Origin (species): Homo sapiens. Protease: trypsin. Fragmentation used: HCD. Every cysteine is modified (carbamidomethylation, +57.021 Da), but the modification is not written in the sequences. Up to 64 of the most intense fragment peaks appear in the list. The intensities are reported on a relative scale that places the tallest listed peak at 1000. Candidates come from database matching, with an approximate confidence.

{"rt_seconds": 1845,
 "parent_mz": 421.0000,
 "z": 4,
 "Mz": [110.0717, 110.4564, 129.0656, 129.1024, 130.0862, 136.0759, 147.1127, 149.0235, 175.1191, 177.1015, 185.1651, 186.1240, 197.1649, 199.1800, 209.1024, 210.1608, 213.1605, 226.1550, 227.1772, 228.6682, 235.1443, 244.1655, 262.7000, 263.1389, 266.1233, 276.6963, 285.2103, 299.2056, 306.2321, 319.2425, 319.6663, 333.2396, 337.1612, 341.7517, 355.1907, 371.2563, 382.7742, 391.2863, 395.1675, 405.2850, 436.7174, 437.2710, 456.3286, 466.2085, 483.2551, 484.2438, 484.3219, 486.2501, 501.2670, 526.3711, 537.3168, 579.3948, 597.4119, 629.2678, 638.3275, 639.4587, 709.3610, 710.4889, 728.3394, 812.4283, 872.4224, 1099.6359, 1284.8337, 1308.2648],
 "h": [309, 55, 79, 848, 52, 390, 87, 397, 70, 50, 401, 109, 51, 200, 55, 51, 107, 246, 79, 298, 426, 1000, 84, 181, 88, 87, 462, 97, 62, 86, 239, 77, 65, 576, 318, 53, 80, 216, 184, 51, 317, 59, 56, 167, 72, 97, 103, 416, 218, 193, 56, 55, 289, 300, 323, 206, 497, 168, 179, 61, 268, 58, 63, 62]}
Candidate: AGKKVLIVYAHQEPK
Reliability: almost certain
Not ruled out: nothing close
Precursor mass error: -0.8 ppm
Bonds covered: 11 of 14
Source protein: Ribosyldihydronicotinamide dehydrogenase [quinone] (NQO2, P16083)
Species: Homo sapiens
Stretches of unproven order: K3-V5, Q12-E13
Fragment annotation:
147.1127 → y1
244.1655 → y2
501.2670 → y4
638.3275 → y5
319.6663 → y5^2+
709.3610 → y6
355.1907 → y6^2+
872.4224 → y7
436.7174 → y7^2+
486.2501 → y8^2+
537.3168 → y14^3+
129.0656 → b2
484.3219 → b5
597.4119 → b6
299.2056 → b6^2+
710.4889 → b7
405.2850 → b8^2+
129.1024 → y1-18
130.0862 → y1-17
226.1550 → y2-18
483.2551 → y4-18
484.2438 → y4-17
579.3948 → b6-18
456.3286 → a5
185.1651 → int(VL-28)
186.1240 → int(GK)
199.1800 → int(LI-28)
209.1024 → int(AH)
213.1605 → int(VL)
227.1772 → int(LI)
235.1443 → int(VY-28)
263.1389 → int(VY)
266.1233 → int(HQ)
337.1612 → int(AHQ)
395.1675 → int(HQE)
110.0717 → imm. H
136.0759 → imm. Y